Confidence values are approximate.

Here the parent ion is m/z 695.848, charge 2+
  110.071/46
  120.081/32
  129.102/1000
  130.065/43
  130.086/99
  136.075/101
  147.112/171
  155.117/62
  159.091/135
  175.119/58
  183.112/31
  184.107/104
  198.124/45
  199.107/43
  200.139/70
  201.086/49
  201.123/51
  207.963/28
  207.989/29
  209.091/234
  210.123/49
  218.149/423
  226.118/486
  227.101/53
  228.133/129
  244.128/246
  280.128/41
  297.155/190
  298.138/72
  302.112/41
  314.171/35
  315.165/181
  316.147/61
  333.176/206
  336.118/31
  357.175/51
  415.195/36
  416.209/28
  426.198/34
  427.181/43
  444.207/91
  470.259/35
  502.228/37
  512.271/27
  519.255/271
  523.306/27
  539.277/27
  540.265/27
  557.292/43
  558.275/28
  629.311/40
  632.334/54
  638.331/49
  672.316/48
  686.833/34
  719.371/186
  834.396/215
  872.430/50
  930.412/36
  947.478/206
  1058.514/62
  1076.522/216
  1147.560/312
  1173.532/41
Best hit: DKAELDSLWDAK
Confidence in the match: almost certain, 99%
Modifications: none | Formula: C61H95N15O22 | Share of listed intensity explained: 80% | Bonds covered: 11 of 11 | Observed mass: 1389.681 Da
Ion assignments: 147.112 y(1), 218.149 y(2), 333.176 y(3), 519.255 y(4), 632.334 y(5), 719.371 y(6), 834.396 y(7), 947.478 y(8), 1076.522 y(9), 1147.560 y(10), 638.331 y(11)++, 244.128 b(2), 315.165 b(3), 444.207 b(4), 557.292 b(5), 672.316 b(6), 872.430 b(8), 1058.514 b(9), 1173.532 b(10), 129.102 y(1)-H2O, 130.086 y(1)-NH3, 200.139 y(2)-H2O, 201.123 y(2)-NH3, 316.147 y(3)-NH3, 502.228 y(4)-NH3, 226.118 b(2)-H2O, 227.101 b(2)-NH3, 297.155 b(3)-H2O, 298.138 b(3)-NH3, 426.198 b(4)-H2O, 427.181 b(4)-NH3, 539.277 b(5)-H2O, 540.265 b(5)-NH3, 686.833 prec-H2O++, 201.086 AE internal, 302.112 WD internal, 314.171 AEL internal, 415.195 LWD internal, 159.091 imm W

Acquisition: Protein cleavage by trypsin. The measurements used Q Exactive as the mass spectrometer and HCD for fragmentation.